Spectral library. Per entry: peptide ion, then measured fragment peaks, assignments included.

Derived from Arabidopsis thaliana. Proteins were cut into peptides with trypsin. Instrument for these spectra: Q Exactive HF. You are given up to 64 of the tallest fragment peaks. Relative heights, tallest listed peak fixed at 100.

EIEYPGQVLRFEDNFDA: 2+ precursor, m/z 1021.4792
• (2089.27,3)
• (1799.83,4) <y15>
• (1690.83,4) <b14>
• (1671.78,4)
• (1670.80,10) <y14>
• (1581.74,3)
• (1576.75,4) <b13>
• (1507.71,100) <y13>
• (1490.69,8) <y13-NH3>
• (1489.70,4) <y13-H2O>
• (1461.74,8) <b12>
• (1418.66,26)
• (1410.67,11) <y12>
• (1321.61,3)
• (1304.68,3)
• (1303.65,6)
• (1225.59,8) <y10>
• (1185.63,3) <b10>
• (1156.57,8)
• (1136.55,3)
• (1126.51,9) <y9>
• (1042.54,16)
• (1037.46,4)
• (1013.43,9) <y8>
• (927.50,3)
• (890.49,3)
• (754.36,7) <y13++>
• (709.84,12)
• (701.33,4)
• (667.37,5)
• (653.26,3)
• (652.33,4)
• (651.39,3)
• (650.35,4)
• (638.33,6)
• (629.82,3)
• (578.79,5)
• (570.28,3)
• (478.23,3)
• (382.21,5) <internal-PGQV>
• (372.18,31) <b3>
• (354.17,22) <b3-H2O>
• (326.17,8)
• (315.17,3)
• (305.05,4)
• (303.23,3)
• (293.11,10) <internal-EY>
• (287.14,3)
• (283.14,9) <internal-PGQ>
• (265.12,7) <internal-EY-CO>
• (263.10,7) <internal-FD>
• (262.12,3) <internal-NF>
• (247.11,6)
• (243.13,21) <b2>
• (235.11,3) <internal-FD-CO>
• (234.12,3) <internal-NF-CO>
• (230.08,4) <internal-DN>
• (227.10,3)
• (225.12,26) <b2-H2O>
• (215.14,29) <a2>
• (209.85,18)
• (207.07,3)
• (205.08,4) <y2>
• (197.13,21)
Match probability: 0.99

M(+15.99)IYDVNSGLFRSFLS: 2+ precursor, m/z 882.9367
• (1627.80,5)
• (1617.83,4) <y14>
• (1504.76,53) <y13>
• (1487.73,9) <y13-NH3>
• (1399.69,7) <b12>
• (1341.67,35) <y12>
• (1324.64,5) <y12-NH3>
• (1286.61,5)
• (1258.64,4)
• (1226.65,25) <y11>
• (1139.55,4)
• (1127.60,61) <y10>
• (1110.57,7) <y10-NH3>
• (1014.53,7)
• (1013.55,23) <y9>
• (994.54,4)
• (926.52,18) <y8>
• (908.50,4) <y8-H2O>
• (869.49,5) <y7>
• (756.40,15) <y6>
• (752.32,5) <b6>
• (720.38,11)
• (702.37,5)
• (638.28,4) <b5>
• (631.29,4)
• (610.29,4) <a5>
• (609.34,7) <y5>
• (573.29,23)
• (555.28,9)
• (539.22,23) <b4>
• (525.20,7)
• (475.22,6) <b4-CH4SO>
• (469.27,6)
• (424.19,22) <b3>
• (415.12,9)
• (411.13,4)
• (379.21,7)
• (360.19,9) <b3-CH4SO>
• (356.18,50)
• (305.17,7)
• (305.03,6)
• (279.10,4) <internal-YD>
• (261.13,36) <b2>
• (243.13,15)
• (233.13,100) <a2>
• (229.14,5)
• (227.14,19)
• (219.14,4) <y2>
• (207.07,4)
• (201.11,5)
• (197.13,6) <b2-CH4SO>
• (189.11,4)
• (187.10,4)
• (184.07,11)
• (177.03,4)
• (169.13,25)
• (141.10,4)
• (140.07,5)
• (136.08,14) <imm Y>
• (133.09,10)
• (131.07,12)
• (129.05,7)
• (127.04,10)
• (123.08,4)
Match probability: 0.99